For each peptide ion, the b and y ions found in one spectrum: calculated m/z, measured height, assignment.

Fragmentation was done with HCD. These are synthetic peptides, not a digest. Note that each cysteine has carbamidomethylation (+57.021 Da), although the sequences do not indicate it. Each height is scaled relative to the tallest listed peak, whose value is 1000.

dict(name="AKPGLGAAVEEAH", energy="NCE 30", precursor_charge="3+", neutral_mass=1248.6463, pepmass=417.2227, peaks=[(156.077, 1000, "y(1)"), (200.139, 190, "b(2)"), (227.114, 510, "y(2)"), (292.637, 140, "y(5)^2+"), (297.192, 50, "b(3)"), (298.182, 60, "b(7)^2+"), (328.156, 30, "y(6)^2+"), (356.156, 270, "y(3)"), (485.199, 950, "y(4)"), (524.319, 190, "b(6)"), (525.764, 90, "y(11)^2+"), (584.267, 470, "y(5)"), (589.812, 20, "y(12)^2+"), (595.356, 360, "b(7)"), (655.305, 250, "y(6)"), (666.393, 390, "b(8)"), (726.342, 30, "y(7)"), (783.363, 70, "y(8)"), (896.447, 40, "y(9)"), (953.469, 60, "y(10)")])

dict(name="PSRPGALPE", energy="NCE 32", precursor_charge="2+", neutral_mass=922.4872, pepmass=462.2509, peaks=[(148.060, 20, "y(1)"), (245.113, 1000, "y(2)"), (283.656, 20, "b(6)^2+"), (340.198, 40, "b(7)^2+"), (341.193, 60, "b(3)"), (358.197, 20, "y(3)"), (388.724, 30, "b(8)^2+"), (566.305, 200, "b(6)"), (679.389, 640, "b(7)"), (826.442, 30, "y(8)")])

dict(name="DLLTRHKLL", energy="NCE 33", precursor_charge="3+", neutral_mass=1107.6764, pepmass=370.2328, peaks=[(132.102, 610, "y(1)"), (187.144, 98, "y(3)^2+"), (229.118, 293, "b(2)"), (245.186, 463, "y(2)"), (255.674, 268, "y(4)^2+"), (333.724, 49, "y(5)^2+"), (373.281, 342, "y(3)"), (384.248, 829, "y(6)^2+"), (432.756, 73, "b(7)^2+"), (440.790, 1000, "y(7)^2+"), (489.298, 24, "b(8)^2+"), (497.332, 49, "y(8)^2+"), (510.340, 390, "y(4)"), (599.351, 49, "b(5)"), (666.441, 146, "y(5)"), (767.489, 512, "y(6)"), (880.573, 49, "y(7)")])

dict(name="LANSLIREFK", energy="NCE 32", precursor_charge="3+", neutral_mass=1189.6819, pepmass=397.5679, peaks=[(147.113, 520, "y(1)"), (185.128, 310, "b(2)"), (294.181, 580, "y(2)"), (346.708, 90, "y(5)^2+"), (386.203, 30, "b(4)"), (403.250, 180, "y(6)^2+"), (423.224, 30, "y(3)"), (446.766, 470, "y(7)^2+"), (503.788, 490, "y(8)^2+"), (539.306, 600, "y(9)^2+"), (579.325, 400, "y(4)"), (692.409, 1000, "y(5)"), (805.493, 630, "y(6)"), (892.525, 930, "y(7)"), (1006.568, 60, "y(8)")])

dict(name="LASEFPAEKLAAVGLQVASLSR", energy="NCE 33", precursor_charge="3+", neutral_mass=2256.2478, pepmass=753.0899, peaks=[(175.119, 90, "y(1)"), (185.128, 300, "b(2)"), (262.151, 90, "y(2)"), (272.160, 100, "b(3)"), (375.235, 90, "y(3)"), (380.719, 20, "y(7)^2+"), (401.203, 90, "b(4)"), (462.267, 290, "y(4)"), (533.304, 710, "y(5)"), (543.795, 20, "b(10)^2+"), (548.271, 120, "b(5)"), (579.314, 20, "b(11)^2+"), (632.373, 630, "y(6)"), (645.324, 30, "b(6)"), (692.877, 30, "b(14)^2+"), (706.933, 50, "y(14)^2+"), (716.361, 30, "b(7)"), (749.419, 20, "b(15)^2+"), (760.431, 630, "y(7)"), (771.454, 30, "y(15)^2+"), (845.404, 60, "b(8)"), (855.499, 360, "y(17)^2+"), (862.983, 20, "b(17)^2+"), (873.515, 200, "y(8)"), (929.033, 120, "y(18)^2+"), (930.537, 1000, "y(9)"), (973.499, 100, "b(9)"), (993.555, 40, "y(19)^2+"), (1029.605, 270, "y(10)"), (1037.071, 160, "y(20)^2+"), (1072.589, 50, "y(21)^2+"), (1086.583, 70, "b(10)"), (1100.642, 260, "y(11)"), (1157.620, 50, "b(11)"), (1171.679, 320, "y(12)"), (1228.657, 100, "b(12)"), (1284.763, 170, "y(13)"), (1327.726, 30, "b(13)"), (1384.747, 50, "b(14)"), (1412.858, 50, "y(14)")])

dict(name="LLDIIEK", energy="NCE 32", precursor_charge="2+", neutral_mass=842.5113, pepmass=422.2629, peaks=[(147.113, 200, "y(1)"), (227.175, 190, "b(2)"), (276.155, 520, "y(2)"), (342.202, 560, "b(3)"), (389.239, 470, "y(3)"), (455.286, 60, "b(4)"), (502.324, 230, "y(4)"), (617.350, 1000, "y(5)"), (730.435, 510, "y(6)")])

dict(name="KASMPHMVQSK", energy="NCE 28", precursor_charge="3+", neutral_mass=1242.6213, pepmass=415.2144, peaks=[(147.113, 536, "y(1)"), (234.145, 195, "y(2)"), (326.665, 219, "b(6)^2+"), (362.203, 122, "y(3)"), (365.189, 195, "y(6)^2+"), (392.186, 98, "b(7)^2+"), (413.716, 1000, "y(7)^2+"), (418.212, 73, "b(4)"), (441.720, 98, "b(8)^2+"), (461.272, 268, "y(4)"), (479.236, 122, "y(8)^2+"), (505.749, 49, "b(9)^2+"), (515.265, 49, "b(5)"), (522.752, 244, "y(9)^2+"), (549.265, 122, "b(10)^2+"), (558.270, 805, "y(10)^2+"), (592.312, 561, "y(5)"), (652.324, 49, "b(6)"), (729.371, 146, "y(6)"), (826.424, 366, "y(7)")])

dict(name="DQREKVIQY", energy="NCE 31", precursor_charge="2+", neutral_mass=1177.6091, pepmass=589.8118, peaks=[(182.081, 400, "y(1)"), (244.093, 91, "b(2)"), (265.122, 36, "b(4)^2+"), (310.140, 618, "y(2)"), (329.169, 109, "b(5)^2+"), (378.704, 236, "b(6)^2+"), (400.194, 91, "b(3)"), (423.224, 109, "y(3)"), (435.246, 273, "b(7)^2+"), (468.269, 55, "y(7)^2+"), (499.275, 400, "b(8)^2+"), (529.237, 146, "b(4)"), (532.298, 1000, "y(8)^2+"), (657.331, 364, "b(5)"), (756.400, 764, "b(6)"), (779.430, 18, "y(6)"), (869.484, 964, "b(7)"), (935.531, 36, "y(7)"), (997.543, 55, "b(8)")])